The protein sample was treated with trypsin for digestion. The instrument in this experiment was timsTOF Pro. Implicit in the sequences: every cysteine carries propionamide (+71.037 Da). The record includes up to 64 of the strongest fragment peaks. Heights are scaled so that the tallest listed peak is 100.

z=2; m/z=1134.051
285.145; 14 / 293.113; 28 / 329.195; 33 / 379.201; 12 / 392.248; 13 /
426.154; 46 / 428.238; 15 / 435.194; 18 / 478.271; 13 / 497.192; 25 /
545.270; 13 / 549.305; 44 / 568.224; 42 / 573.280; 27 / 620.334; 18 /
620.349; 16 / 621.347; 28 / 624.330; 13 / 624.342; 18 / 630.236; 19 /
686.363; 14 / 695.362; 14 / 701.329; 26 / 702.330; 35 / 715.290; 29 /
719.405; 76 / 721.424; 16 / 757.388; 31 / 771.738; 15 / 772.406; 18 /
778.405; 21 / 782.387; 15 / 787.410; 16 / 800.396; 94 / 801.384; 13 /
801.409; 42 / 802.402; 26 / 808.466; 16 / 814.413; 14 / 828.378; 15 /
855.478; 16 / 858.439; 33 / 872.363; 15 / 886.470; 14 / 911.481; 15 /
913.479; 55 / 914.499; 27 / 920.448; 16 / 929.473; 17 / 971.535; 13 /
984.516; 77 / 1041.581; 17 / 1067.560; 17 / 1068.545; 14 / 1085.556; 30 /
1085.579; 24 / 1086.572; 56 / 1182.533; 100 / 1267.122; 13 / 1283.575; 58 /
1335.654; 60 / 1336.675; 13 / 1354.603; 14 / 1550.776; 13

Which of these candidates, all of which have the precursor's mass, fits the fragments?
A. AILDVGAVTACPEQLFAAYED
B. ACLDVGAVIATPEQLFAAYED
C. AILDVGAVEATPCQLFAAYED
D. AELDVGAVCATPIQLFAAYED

B (ACLDVGAVIATPEQLFAAYED).

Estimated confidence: 0.99
Ions assigned: [(426.154, "y3"), (497.192, "y4"), (568.224, "y5"), (701.329, "b7"), (715.290, "y6"), (772.406, "a8"), (782.387, "b8-18"), (800.396, "b8"), (828.378, "y7"), (913.479, "b9"), (984.516, "b10"), (1067.560, "b11-18"), (1085.556, "b11"), (1182.533, "y10"), (1283.575, "y11"), (1354.603, "y12")]